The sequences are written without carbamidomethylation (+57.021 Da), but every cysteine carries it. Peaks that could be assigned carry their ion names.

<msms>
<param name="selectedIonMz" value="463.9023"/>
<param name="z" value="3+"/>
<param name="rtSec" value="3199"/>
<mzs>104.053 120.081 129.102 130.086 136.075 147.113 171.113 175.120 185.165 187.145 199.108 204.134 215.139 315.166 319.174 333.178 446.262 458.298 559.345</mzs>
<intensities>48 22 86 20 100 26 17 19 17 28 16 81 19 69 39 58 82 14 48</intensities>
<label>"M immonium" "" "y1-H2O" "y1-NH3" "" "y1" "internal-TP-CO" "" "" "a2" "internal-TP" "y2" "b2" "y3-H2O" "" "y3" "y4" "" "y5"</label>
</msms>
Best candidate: ITPTDDGMIIEGK (prob. 99%)
Modifications: none | Chemical formula: C59H100N14O22S | Calculated mass: 1388.6857 Da | Mass error: -0.5 ppm | Intensity explained: 74% | Cleavages seen: 6 of 12 | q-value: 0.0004 | Source protein: 3-phosphoshikimate 1-carboxyvinyltransferase (aroA, Q8DUV8) | Neutral mass: 1388.685 Da | Order not fixed by the main ion series: I1-T2, P3-M8

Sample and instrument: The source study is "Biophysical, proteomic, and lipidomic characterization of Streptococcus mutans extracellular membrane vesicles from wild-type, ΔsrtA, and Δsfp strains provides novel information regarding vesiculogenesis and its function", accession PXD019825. This one is from Streptococcus mutans serotype C. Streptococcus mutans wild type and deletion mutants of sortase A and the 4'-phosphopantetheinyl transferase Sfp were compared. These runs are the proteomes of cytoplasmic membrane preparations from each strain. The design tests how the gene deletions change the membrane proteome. Experimental condition: material: cytoplasmic membrane; medium: Terleckyj defined medium; genotype: srtA deletion. Digested with trypsin. Spectra from Q Exactive HF.